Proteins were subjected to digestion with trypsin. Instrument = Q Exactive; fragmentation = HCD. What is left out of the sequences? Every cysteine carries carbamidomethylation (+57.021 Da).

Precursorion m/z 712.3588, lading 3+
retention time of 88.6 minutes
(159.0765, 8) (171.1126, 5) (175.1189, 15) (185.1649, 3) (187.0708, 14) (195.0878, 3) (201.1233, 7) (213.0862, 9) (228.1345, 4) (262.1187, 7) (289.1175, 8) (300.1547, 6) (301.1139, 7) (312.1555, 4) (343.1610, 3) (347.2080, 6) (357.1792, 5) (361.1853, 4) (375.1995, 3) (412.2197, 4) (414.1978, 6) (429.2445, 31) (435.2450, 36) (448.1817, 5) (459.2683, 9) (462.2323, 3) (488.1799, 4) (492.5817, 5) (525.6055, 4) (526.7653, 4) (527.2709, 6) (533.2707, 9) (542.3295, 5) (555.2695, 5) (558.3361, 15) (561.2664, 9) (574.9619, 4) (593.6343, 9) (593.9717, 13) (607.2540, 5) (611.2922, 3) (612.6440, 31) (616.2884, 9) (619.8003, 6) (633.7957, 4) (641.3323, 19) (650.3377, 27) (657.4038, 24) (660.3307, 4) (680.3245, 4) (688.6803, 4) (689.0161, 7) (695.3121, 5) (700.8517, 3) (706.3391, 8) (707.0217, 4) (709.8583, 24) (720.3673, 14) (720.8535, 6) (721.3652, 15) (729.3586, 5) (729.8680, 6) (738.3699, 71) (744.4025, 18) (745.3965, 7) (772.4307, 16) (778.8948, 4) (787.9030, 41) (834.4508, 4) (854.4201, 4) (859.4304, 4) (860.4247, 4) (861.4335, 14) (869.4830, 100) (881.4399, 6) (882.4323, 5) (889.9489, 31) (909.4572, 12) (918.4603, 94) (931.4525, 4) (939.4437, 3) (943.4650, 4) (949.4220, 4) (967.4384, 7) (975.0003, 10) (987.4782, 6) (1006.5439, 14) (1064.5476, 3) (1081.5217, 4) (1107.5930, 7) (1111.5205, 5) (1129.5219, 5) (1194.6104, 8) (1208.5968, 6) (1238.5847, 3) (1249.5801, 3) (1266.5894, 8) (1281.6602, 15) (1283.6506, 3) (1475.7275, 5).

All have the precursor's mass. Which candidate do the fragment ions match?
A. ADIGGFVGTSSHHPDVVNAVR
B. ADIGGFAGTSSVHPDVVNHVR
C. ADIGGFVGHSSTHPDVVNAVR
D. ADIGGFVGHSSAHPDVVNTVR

C = ADIGGFVGHSSTHPDVVNAVR. Count the b and y ions that match: 26 for A, 12 for B, 31 for C and 21 for D.

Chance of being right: 99%
Peak assignments:
ion	m/z
y8	869.48
y18(2+)	918.46
y14(2+)	738.37
y15(2+)	787.90
y8(2+)	435.25
y17(2+)	889.95
y18(3+)	612.64
y19(3+)	650.34
y6	657.40
y13(2+)	709.86
y12(2+)	641.33
y7	772.43
y12	1281.66
y5	558.34
y1	175.12
y16(2+)	861.43
b2	187.07
y9	1006.54
y18-H2O(2+)	909.46
y19(2+)	975.00
b6	561.27
a6	533.27
PD internal	213.09
y4	459.27
b13	1266.59
a2	159.08
y11	1194.61
y20(3+) isotope	689.02
GGF internal	262.12
y10	1107.59
b5	414.20
b3	300.15
y17-NH3(2+)	881.44
b4	357.18
y14-H2O(2+)	729.36
y14	1475.73
b12-H2O	1111.52
b12	1129.52
IG internal	171.11
GGFV internal	361.19
y15-H2O(2+)	778.89
b13(2+)	633.80
b9	854.42
b19(2+)	931.45
b7	660.33
PDV internal	312.16
IGG internal	228.13
y20(3+)	688.68
DIGG internal	343.16
GH internal	195.09
IGGF internal	375.20
y13-H2O(2+)	700.85
a13	1238.58